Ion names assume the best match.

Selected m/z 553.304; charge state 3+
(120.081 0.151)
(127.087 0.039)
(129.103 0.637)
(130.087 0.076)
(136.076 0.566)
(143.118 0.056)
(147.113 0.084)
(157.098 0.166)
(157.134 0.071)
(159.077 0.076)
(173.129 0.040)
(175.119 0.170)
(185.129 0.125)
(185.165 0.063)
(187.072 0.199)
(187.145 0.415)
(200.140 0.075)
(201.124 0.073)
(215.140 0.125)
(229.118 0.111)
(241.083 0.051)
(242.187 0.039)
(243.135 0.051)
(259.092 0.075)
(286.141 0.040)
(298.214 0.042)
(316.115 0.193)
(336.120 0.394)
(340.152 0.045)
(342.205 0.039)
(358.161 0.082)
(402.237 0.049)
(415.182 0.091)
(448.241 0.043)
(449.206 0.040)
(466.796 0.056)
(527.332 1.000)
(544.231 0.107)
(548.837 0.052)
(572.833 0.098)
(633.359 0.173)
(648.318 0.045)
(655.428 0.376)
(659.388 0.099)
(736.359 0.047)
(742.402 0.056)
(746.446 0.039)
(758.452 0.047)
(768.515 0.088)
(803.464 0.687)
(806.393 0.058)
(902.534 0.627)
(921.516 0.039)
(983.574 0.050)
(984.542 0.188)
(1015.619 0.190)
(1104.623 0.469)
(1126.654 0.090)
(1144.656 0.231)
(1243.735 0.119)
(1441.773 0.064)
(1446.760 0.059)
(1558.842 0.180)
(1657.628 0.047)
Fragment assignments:
129.103 → a(2)
130.087 → y(1)-17
147.113 → y(1)
157.098 → b(2)
200.140 → y(2)-18
201.124 → y(2)-17
286.141 → b(3)
316.115 → internal GEE
340.152 → internal EEV-18
342.205 → internal VEI
358.161 → internal EEV
402.237 → y(7)(2+)
415.182 → b(4)
448.241 → y(4)
572.833 → y(10)(2+)
633.359 → y(5)
742.402 → y(13)-18(2+)
746.446 → y(6)
803.464 → y(7)
902.534 → y(8)
1015.619 → y(9)
1126.654 → y(10)-18
1144.656 → y(10)
1243.735 → y(11)
1558.842 → y(14)
What it could be:
#1 VGEEVEIVGIK[Carbamidomethyl]ETAK (90%)
Intensity explained: 42%
Cleavages seen: 12 of 14
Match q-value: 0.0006
Measured neutral mass: 1656.890 Da
Stretches of unproven order: E12-A14

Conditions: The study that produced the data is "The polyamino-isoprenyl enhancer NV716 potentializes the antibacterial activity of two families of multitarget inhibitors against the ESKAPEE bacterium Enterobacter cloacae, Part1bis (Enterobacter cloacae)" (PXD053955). Biological source: Enterobacter cloacae. Experimental condition: strain: ATCC 23355; material: cell lysate; extract: streptavidin enrichment of click-labelled proteins. enzyme=trypsin. The mass spectrometer used for acquisition was Q Exactive Plus. Fragment m/z values are singly charged equivalents where a charge could be assigned, and as recorded otherwise.